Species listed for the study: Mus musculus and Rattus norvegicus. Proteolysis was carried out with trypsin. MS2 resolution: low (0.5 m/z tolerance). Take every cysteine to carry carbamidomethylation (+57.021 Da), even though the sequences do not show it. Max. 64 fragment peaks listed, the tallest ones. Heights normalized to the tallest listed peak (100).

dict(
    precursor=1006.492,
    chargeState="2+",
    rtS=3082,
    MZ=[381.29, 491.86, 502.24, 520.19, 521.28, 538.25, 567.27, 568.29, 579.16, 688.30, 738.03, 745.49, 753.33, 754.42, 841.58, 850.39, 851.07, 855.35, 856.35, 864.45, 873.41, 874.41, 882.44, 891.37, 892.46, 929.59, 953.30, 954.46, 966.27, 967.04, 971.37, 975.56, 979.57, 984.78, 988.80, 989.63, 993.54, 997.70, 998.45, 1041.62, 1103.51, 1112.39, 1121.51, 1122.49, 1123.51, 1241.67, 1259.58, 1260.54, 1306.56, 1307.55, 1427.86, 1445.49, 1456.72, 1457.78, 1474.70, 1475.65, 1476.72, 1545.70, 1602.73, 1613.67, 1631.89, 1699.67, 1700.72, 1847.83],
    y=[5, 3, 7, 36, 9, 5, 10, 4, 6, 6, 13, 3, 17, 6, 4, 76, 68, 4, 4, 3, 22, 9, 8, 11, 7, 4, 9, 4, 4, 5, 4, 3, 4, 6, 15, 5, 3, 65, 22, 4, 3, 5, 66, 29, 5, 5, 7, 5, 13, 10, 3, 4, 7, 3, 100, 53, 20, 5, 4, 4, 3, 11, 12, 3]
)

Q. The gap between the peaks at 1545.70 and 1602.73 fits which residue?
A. It works out to 57.03, which fits glycine (G) (residue mass 57.02).

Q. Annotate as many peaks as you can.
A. y3 +FSK 381.29, y5 +SV 567.27, y7 +GE 753.33, y8 +E 882.44, y9 +A 953.30, y11 +PA 1121.51, y13 +GQ 1306.56, y15 +PA 1474.70, y15^2 738.03, y16 +A 1545.70, y17 +G 1602.73, y18 +P 1699.67, y18^2 850.39, y20^2 +GT 929.59, b7 538.25, b11 891.37, b15 1259.58, b17 +GE 1445.49, y8-H2O 864.45, y11-H2O 1103.51, y15-H2O 1456.72, b7-H2O 520.19, b9-H2O 688.30, b11-H2O 873.41, b12-NH3 971.37, b15-H2O 1241.67, b19-H2O 1613.67, b21-H2O 1847.83, precursor-H2O^2 997.70, precursor-NH3^2 998.45, b7-H2O iso1 521.28, y5 iso1 568.29, y7 iso1 754.42, b11 iso1 892.46, y9 iso1 954.46, y11 iso1 1122.49, b15 iso1 1260.54, y13 iso1 1307.55, y15-H2O iso1 1457.78, y15 iso1 1475.65, y18 iso1 1700.72

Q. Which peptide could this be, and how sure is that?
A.
  PGGTPGAPAGQPAAEGESVFSK, 99%